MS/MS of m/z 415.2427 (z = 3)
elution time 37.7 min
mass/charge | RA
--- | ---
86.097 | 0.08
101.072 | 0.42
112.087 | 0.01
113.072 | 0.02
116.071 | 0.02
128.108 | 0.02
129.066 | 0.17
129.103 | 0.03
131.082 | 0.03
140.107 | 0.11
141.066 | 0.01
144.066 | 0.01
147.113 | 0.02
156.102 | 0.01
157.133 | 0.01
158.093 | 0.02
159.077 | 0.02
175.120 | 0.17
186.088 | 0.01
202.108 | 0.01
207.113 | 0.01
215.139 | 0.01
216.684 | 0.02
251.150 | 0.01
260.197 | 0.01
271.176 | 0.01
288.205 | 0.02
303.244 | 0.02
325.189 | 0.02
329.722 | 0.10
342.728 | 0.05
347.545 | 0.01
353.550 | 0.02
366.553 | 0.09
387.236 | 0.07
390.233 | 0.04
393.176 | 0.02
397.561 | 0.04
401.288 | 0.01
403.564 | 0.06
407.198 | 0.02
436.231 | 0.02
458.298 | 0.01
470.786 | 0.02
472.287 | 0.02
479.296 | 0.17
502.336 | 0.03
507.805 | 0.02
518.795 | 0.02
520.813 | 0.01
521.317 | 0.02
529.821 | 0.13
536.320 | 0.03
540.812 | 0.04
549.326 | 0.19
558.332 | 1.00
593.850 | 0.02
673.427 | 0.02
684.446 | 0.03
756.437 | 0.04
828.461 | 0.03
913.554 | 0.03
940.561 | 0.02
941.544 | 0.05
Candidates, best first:
1) GAGTK[Propionyl]DRTLIR | good, 90%
Mods: propionylation on K5; Chemical formula: C52H94N18O17; Matched intensity: 73%; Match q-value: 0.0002; Precursor neutral mass: 1242.706 Da; Stretches of unproven order: none
Marked peaks:
* 86.097 = L/I immonium
* 101.072 = a2
* 112.087 = R-NH3 immonium
* 129.066 = b2
* 131.082 = internal GT-CO
* 141.066 = internal GT-H2O
* 158.093 = a3
* 159.077 = internal GT
* 175.120 = y1
* 186.088 = b3
* 215.139 = internal TL
* 271.176 = y2-NH3
* 288.205 = y2
* 329.722 = y5 2+
* 353.550 = y8 3+
* 387.236 = y6 2+
* 401.288 = y3
* 470.786 = y7-NH3 2+
* 479.296 = y7 2+
* 502.336 = y4
* 520.813 = y8-H2O 2+
* 529.821 = y8 2+
* 549.326 = y9-H2O 2+
* 558.332 = y9 2+
* 593.850 = y10 2+
* 756.437 = y6-NH3
* 940.561 = y7-NH3

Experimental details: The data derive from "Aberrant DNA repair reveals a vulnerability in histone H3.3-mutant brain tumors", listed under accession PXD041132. The specimen is from Homo sapiens. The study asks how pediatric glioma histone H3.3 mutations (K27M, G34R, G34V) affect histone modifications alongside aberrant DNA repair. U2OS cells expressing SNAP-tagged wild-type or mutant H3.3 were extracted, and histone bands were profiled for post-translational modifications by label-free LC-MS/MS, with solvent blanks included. Conditions of this sample: strain: U2OS; material: cells (histone gel bands from total extract). The protease here was trypsin. Fragmentation was carried out by HCD, with Q Exactive HF as the instrument.